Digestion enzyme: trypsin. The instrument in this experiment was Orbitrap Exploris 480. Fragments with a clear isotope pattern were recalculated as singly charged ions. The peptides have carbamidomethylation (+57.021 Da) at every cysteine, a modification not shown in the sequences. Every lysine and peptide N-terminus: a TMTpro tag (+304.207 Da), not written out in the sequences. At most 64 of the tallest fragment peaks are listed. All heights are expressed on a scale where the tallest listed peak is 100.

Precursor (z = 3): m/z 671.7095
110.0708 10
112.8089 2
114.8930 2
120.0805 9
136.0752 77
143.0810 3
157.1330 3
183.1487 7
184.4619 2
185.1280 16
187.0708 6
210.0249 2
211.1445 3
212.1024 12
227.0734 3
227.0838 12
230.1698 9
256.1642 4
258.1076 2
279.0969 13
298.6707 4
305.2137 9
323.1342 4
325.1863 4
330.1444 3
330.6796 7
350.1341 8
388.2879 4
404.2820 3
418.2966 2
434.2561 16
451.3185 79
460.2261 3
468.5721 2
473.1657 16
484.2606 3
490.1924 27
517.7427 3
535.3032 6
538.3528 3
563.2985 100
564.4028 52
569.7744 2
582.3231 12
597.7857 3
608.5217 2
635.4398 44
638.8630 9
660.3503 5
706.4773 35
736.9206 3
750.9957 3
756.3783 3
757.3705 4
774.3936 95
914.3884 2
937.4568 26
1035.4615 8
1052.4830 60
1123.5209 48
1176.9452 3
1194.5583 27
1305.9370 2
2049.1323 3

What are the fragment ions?
immonium Y = 136.08 | AA internal = 143.08 | AL-CO internal = 157.13 | AL internal = 185.13 | DA internal = 187.07 | PN internal = 212.10 | AAL internal = 256.16 | DAA internal = 258.11 | YD internal = 279.10 | whole tag = 305.21 | YDA internal = 350.13 | b1 = 434.26 | y1 = 451.32 | PNYD internal = 490.19 | a2 = 535.30 | b2 = 563.30 | y2 = 564.40 | y3 = 635.44 | b3 = 660.35 | y4 = 706.48 | b4-H2O = 756.38 | b4-NH3 = 757.37 | b4 = 774.39 | b5 = 937.46 | b6-NH3 = 1035.46 | b6 = 1052.48 | b7 = 1123.52 | b8 = 1194.56

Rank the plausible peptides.
  EEPNYDAALAALK (prob. 99%)

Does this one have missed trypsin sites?
Missed sites: 0.

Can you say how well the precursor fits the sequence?
The error is -0.4 ppm relative to the theoretical m/z of 671.7098.

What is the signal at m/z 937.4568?
That's b5 at m/z 937.4568, in other words the first 5 residues (EEPNY), charge 1+.